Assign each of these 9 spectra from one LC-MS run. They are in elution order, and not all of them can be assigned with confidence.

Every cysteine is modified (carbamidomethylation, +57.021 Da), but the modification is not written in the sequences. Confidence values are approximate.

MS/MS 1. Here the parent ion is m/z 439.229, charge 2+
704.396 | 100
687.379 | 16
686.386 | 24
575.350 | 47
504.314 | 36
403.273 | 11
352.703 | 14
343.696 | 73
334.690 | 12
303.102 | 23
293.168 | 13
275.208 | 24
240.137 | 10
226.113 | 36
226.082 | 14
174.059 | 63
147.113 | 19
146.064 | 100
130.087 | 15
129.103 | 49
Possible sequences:
#1 [Acetyl]-MEATQKK [0.99]
Matched peaks: {"129.103": "y1-H2O", "130.087": "y1-NH3", "146.064": "a1", "147.113": "y1", "174.059": "b1", "275.208": "y2", "303.102": "b2", "343.696": "y6-H2O++", "352.703": "y6++", "403.273": "y3", "504.314": "y4", "575.350": "y5", "686.386": "y6-H2O", "687.379": "y6-NH3", "704.396": "y6"}

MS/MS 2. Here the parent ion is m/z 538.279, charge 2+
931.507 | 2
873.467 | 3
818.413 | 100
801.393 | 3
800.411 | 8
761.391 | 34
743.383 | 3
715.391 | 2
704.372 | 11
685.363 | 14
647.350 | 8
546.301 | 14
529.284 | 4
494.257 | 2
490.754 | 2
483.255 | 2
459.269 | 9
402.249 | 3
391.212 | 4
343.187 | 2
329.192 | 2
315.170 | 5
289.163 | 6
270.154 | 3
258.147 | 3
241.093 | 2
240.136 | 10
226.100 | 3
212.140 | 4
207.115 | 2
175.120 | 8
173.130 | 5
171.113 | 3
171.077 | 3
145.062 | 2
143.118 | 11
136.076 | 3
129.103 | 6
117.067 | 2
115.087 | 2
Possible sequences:
#1 GSIGGGTSGIGGR [0.99]
Matched peaks: {"117.067": "a2", "143.118": "int. IG-CO", "145.062": "b2", "171.113": "int. IG", "175.120": "y1", "240.136": "b3-H2O", "258.147": "b3", "289.163": "y3", "315.170": "b4", "402.249": "y4", "459.269": "y5", "529.284": "precursor-H2O++", "546.301": "y6", "647.350": "y7", "704.372": "y8", "743.383": "y9-H2O", "761.391": "y9", "800.411": "y10-H2O", "801.393": "y10-NH3", "818.413": "y10", "931.507": "y11"}

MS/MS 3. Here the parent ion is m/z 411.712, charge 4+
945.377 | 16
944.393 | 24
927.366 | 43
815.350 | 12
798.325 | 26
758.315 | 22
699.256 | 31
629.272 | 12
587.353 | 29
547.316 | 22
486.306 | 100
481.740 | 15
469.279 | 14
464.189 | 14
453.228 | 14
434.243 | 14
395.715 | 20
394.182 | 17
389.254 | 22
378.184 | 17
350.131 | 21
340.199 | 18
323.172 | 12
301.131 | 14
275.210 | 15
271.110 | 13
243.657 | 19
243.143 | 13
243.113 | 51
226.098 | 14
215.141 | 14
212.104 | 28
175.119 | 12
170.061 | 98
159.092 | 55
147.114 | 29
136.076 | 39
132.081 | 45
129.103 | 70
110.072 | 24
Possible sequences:
#1 WYHNDVEITPNKK [0.99]
Matched peaks: {"110.072": "H immonium", "129.103": "y1-H2O", "136.076": "Y immonium", "147.114": "y1", "159.092": "W immonium", "212.104": "int. PN", "215.141": "int. IT", "243.657": "y4++", "275.210": "y2", "301.131": "b4++", "340.199": "int. PNK", "350.131": "b5-NH3++", "389.254": "y3", "464.189": "b7-NH3++", "469.279": "y4-NH3", "486.306": "y4", "587.353": "y5", "699.256": "b5-NH3", "798.325": "b6-NH3", "815.350": "b6", "927.366": "b7-NH3", "944.393": "b7"}

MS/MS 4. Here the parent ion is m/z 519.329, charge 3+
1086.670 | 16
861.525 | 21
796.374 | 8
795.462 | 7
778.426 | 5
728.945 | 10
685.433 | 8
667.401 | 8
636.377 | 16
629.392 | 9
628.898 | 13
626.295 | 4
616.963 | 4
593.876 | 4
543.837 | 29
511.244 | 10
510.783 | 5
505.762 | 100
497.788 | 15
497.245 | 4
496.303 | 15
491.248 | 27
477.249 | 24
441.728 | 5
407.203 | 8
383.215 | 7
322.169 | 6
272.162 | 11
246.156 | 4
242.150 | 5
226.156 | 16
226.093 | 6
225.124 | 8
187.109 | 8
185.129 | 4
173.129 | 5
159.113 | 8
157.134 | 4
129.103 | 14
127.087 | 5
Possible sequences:
#1 VSIAVPKPKPPPPTK [0.90]
Matched peaks: {"129.103": "y1-H2O", "159.113": "a2", "187.109": "b2", "272.162": "int. SIA", "543.837": "y10++", "628.898": "y12++", "636.377": "y6", "685.433": "y13++", "728.945": "y14++", "861.525": "y8", "1086.670": "y10"}

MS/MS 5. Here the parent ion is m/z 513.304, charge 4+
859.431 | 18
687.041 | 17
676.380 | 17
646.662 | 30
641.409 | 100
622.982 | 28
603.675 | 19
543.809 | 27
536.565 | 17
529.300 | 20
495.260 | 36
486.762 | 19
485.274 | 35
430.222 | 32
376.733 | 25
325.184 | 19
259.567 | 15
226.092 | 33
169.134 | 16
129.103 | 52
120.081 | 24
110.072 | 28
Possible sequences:
#1 KLSTYEHIIPVQPGRLAK [0.60]
Matched peaks: {"110.072": "H immonium", "129.103": "y1-H2O", "430.222": "b7++", "486.762": "b8++", "603.675": "y16+++", "641.409": "y6", "859.431": "b7"}

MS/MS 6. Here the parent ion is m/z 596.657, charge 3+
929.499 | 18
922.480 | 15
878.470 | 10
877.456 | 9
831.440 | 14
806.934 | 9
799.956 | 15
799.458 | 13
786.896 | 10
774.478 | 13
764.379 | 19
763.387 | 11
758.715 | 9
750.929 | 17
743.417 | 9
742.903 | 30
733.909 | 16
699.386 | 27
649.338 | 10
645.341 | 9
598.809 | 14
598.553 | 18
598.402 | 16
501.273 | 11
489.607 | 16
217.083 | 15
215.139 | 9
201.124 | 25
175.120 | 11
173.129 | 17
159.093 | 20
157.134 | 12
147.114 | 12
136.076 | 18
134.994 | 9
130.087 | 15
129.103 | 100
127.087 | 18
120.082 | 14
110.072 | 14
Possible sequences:
#1 KGTDVPKWINIMTER [0.90]
Matched peaks: {"159.093": "W immonium", "175.120": "y1", "501.273": "b5", "649.338": "y5", "733.909": "b13-H2O++", "742.903": "b13++", "763.387": "y6"}

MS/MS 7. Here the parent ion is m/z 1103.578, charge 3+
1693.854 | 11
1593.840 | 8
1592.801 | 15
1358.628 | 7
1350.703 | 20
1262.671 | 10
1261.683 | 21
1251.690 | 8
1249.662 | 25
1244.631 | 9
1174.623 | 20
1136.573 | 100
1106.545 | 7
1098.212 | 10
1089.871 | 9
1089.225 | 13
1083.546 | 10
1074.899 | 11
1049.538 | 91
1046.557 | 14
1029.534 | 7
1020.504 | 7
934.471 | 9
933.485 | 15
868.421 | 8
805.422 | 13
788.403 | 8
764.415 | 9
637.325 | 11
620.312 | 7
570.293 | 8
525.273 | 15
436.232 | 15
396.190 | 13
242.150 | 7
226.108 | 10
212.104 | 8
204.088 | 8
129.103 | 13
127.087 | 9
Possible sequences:
#1 QLPSPNPAQLQSPSGITGGGATISPSTTNIFNR [0.90]
Matched peaks: {"212.104": "int. PN", "242.150": "b2", "396.190": "int. PSPN", "436.232": "y3", "525.273": "y9++", "620.312": "b6-NH3", "637.325": "b6", "764.415": "y6", "788.403": "b8-NH3", "805.422": "b8", "933.485": "b9", "934.471": "y8-H2O", "1029.534": "b10-NH3", "1046.557": "b10", "1049.538": "y9", "1136.573": "y10", "1174.623": "b11", "1244.631": "b12-NH3", "1249.662": "y11", "1350.703": "y12", "1592.801": "y16", "1693.854": "y17"}

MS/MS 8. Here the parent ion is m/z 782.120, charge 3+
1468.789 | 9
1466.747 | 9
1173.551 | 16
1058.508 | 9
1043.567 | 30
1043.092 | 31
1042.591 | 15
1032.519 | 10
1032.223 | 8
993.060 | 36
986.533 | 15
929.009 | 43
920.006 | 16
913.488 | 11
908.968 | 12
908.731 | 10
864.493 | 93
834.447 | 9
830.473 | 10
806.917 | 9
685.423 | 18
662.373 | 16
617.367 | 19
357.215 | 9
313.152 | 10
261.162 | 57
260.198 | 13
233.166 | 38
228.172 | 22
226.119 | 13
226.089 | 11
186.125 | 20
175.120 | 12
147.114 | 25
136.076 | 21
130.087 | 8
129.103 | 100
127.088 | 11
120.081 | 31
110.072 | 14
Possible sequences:
#1 LFVKEPATFVERLEPSQLIK [0.90]
Matched peaks: {"120.081": "F immonium", "129.103": "y1-H2O", "130.087": "y1-NH3", "147.114": "y1", "228.172": "int. VK", "233.166": "a2", "260.198": "y2", "261.162": "b2", "313.152": "int. PSQ", "357.215": "int. VKE", "617.367": "b5", "662.373": "y17+++", "685.423": "y6", "830.473": "b14++", "864.493": "y15++", "913.488": "b16-H2O++", "920.006": "y16-H2O++", "929.009": "y16++", "986.533": "b17++", "993.060": "y17++", "1042.591": "y18++", "1043.092": "b18++"}

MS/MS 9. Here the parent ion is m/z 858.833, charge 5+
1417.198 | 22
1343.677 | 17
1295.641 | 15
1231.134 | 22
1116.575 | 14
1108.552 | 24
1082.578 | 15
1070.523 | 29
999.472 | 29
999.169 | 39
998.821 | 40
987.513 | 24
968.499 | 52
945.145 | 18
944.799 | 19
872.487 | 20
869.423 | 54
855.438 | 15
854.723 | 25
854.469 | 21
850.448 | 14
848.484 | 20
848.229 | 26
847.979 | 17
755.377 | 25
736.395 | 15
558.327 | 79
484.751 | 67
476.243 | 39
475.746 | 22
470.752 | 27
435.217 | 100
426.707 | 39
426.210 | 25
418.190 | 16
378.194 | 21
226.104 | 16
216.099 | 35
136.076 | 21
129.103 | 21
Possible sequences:
#1 QIRDNQNVISQYNQEVEEHYAFIKENLDSNIPSNLK [0.90]
Matched peaks: {"129.103": "y1-H2O", "136.076": "Y immonium", "216.099": "int. SQ", "378.194": "b6++", "426.210": "b7-H2O++", "426.707": "b7-NH3++", "435.217": "b7++", "475.746": "b8-H2O++", "476.243": "b8-NH3++", "484.751": "b8++", "558.327": "y5", "736.395": "y13++", "755.377": "b6", "854.469": "y8-H2O", "869.423": "b7", "872.487": "y8", "968.499": "b8", "987.513": "y9", "998.821": "y25+++", "1070.523": "y27+++", "1082.578": "y10-H2O", "1116.575": "y19++", "1343.677": "y12"}

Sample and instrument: Species in the dataset: Anolis carolinensis and Pogona vitticeps. The study tests whether genes linked to claws (hair keratin homologs and epidermal differentiation complex genes EDYM1 and EDCCs) are expressed as proteins in lizard claws. Claws or claw-bearing toes and skin of the green anole and bearded dragon were compared by shotgun proteomics. Sample details: material: back skin. The digestion used trypsin. Spectra from Orbitrap Exploris 480, fragmentation method HCD.